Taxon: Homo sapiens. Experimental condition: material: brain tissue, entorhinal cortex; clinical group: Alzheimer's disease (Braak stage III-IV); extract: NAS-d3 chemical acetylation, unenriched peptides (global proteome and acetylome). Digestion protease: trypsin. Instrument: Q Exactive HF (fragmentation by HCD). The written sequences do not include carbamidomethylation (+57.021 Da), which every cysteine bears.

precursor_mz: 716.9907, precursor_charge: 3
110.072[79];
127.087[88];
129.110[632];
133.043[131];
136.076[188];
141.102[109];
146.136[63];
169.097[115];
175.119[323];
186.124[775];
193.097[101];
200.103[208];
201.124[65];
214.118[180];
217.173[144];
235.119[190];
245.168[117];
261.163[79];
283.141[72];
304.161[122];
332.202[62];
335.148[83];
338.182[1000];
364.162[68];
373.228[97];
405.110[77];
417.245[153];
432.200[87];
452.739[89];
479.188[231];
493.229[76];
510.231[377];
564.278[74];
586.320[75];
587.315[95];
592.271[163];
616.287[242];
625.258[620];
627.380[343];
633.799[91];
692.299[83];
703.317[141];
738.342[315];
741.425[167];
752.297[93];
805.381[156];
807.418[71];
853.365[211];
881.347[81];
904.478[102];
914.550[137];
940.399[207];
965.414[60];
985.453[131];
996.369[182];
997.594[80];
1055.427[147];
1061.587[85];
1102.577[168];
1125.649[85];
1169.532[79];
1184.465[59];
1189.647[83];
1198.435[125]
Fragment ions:
175.119 → y(1)
616.287 → y(5)
703.317 → y(6)
985.453 → y(9)
133.043 → imm(C(cam))
633.799 → y(12)²⁺
432.200 → y(3)
335.148 → y(2)
1169.532 → y(11)
493.229 → y(9)²⁺
Top candidate: GWGQQDGPGPPSPGQSPSPCR
Assignment confidence: highly likely
Alternative assignments: nothing close
Molecular formula: C90H133N29O31S
Calculated monoisotopic mass: 2147.9443 Da
Precursor mass error: +2.8 ppm
Explained intensity: 13%
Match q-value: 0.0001
Source protein: Capping protein, Arp2/3 and myosin-I linker protein 2 (CARMIL2, Q6F5E8)
Protein positions: 1304-1324
Observed mass: 2147.950 Da
Order not fixed by the main ion series: G1-G9, P11-S12, P13-Q15, P17-S18
Likely co-fragmented peptide: NVPHEDICEDSDIDGDYR (3+, m/z 716.97): b(2) 214.118, y(2) 338.182, y(4) 510.231, y(5) 625.258, b(6) 692.299, y(6) 738.342, b(7) 805.381, y(7) 853.365, y(8) 940.399, b(8) 965.414, y(9) 1055.427, y(10) 1184.465